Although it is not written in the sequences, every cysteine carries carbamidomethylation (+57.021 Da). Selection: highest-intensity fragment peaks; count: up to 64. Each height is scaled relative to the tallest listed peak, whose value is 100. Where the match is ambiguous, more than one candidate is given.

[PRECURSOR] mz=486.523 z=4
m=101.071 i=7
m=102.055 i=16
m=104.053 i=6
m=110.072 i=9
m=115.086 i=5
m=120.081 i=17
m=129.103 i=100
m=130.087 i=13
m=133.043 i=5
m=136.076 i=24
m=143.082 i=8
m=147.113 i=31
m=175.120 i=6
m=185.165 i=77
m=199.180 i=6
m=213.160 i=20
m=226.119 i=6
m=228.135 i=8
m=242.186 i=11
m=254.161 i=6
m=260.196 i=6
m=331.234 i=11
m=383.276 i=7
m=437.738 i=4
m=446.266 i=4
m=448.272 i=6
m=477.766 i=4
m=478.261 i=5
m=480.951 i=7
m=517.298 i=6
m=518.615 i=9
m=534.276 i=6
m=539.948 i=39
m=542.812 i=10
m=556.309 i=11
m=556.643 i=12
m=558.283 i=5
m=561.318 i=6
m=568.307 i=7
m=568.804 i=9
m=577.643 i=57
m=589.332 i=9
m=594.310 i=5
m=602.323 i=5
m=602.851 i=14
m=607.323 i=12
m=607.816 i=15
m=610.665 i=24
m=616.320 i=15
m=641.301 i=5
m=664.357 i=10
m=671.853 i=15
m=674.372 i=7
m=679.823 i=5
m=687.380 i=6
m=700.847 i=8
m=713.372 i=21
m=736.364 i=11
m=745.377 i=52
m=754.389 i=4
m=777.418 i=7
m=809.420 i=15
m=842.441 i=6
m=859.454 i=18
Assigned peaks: 102.055 -> imm. E, 104.053 -> imm. M, 129.103 -> y1-H2O, 130.087 -> y1-NH3, 147.113 -> y1, 185.165 -> a2, 213.160 -> b2, 226.119 -> int. PGA, 228.135 -> int. GAV, 242.186 -> y2-H2O, 254.161 -> int. RP, 260.196 -> y2, 331.234 -> y3, 446.266 -> y4, 517.298 -> y5, 539.948 -> y15 3+, 542.812 -> y11 2+, 577.643 -> y16 3+, 610.665 -> y17 3+, 664.357 -> b12 2+, 671.853 -> y13 2+, 713.372 -> y14-CH4SO 2+, 736.364 -> y14-H2O 2+, 745.377 -> y14 2+, 777.418 -> y15-CH4SO 2+, 809.420 -> y15 2+, 842.441 -> b16 2+, 859.454 -> b7
Assignment: LVIKM[Oxidation]EESRPGAVADALK
Confidence: 0.99
Explained intensity: 67%
Bond coverage: 12 of 17
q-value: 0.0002
Measured neutral mass: 1942.063 Da

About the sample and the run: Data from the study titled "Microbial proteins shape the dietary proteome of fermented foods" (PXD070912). Sample conditions: material: tempeh; extract: SDS lysate, S-Trap tryptic peptides. Proteolysis: trypsin. Data were collected with HCD fragmentation on Orbitrap Exploris 480.